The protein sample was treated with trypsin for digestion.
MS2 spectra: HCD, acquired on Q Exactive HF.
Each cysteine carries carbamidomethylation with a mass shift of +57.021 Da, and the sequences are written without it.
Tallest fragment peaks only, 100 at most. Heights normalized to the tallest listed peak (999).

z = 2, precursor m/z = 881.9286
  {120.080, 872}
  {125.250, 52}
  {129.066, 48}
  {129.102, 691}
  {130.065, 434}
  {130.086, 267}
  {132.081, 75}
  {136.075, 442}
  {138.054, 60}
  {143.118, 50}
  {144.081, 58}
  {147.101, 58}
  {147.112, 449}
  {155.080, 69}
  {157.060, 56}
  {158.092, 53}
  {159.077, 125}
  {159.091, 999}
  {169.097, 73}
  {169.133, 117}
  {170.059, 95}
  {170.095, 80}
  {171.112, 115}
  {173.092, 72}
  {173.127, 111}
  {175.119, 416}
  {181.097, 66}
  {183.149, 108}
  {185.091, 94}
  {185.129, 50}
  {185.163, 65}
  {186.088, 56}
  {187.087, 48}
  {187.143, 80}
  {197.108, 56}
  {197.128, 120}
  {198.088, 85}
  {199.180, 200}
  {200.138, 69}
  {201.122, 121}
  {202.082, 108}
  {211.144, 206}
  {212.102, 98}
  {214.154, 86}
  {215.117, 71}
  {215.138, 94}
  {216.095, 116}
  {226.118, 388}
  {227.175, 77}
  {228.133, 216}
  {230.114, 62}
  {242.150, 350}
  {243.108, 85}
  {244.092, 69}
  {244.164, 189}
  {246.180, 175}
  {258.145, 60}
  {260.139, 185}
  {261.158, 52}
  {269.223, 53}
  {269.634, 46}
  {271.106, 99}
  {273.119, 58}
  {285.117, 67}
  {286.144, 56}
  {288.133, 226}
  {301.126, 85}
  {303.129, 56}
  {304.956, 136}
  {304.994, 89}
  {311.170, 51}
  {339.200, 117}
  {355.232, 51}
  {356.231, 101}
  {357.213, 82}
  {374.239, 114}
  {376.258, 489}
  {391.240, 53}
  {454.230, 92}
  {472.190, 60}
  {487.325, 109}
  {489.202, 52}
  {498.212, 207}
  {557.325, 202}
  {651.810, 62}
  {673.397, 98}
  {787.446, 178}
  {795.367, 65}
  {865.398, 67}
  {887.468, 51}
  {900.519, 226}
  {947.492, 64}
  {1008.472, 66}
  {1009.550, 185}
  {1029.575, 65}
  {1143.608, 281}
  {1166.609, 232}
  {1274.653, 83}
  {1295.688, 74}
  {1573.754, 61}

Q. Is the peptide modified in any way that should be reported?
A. No, there is none to report.

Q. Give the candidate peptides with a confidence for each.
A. WTNSMNELNWLQVK 99%

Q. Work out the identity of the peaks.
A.
* 129.10 = y(1)-H2O
* 130.09 = y(1)-NH3
* 147.11 = y(1)
* 159.09 = imm(W)
* 246.18 = y(2)
* 260.14 = a(2)
* 285.12 = internal TNS-H2O
* 288.13 = b(2)
* 303.13 = internal TNS
* 357.21 = y(3)-NH3
* 374.24 = y(3)
* 472.19 = b(4)-NH3
* 487.33 = y(4)
* 489.20 = b(4)
* 673.40 = y(5)
* 787.45 = y(6)
* 900.52 = y(7)
* 1029.58 = y(8)
* 1143.61 = y(9)
* 1274.65 = y(10)

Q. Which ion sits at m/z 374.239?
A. That's y(3) at m/z 374.239, in other words the last 3 residues (QVK), charge 1+.

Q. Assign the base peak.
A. m/z 159.091 is labelled imm(W), which refers to the immonium ion of tryptophan.

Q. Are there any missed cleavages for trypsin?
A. Zero missed sites.

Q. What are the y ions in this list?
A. y1, y2, y3, y4, y5, y6, y7, y8, y9 and y10.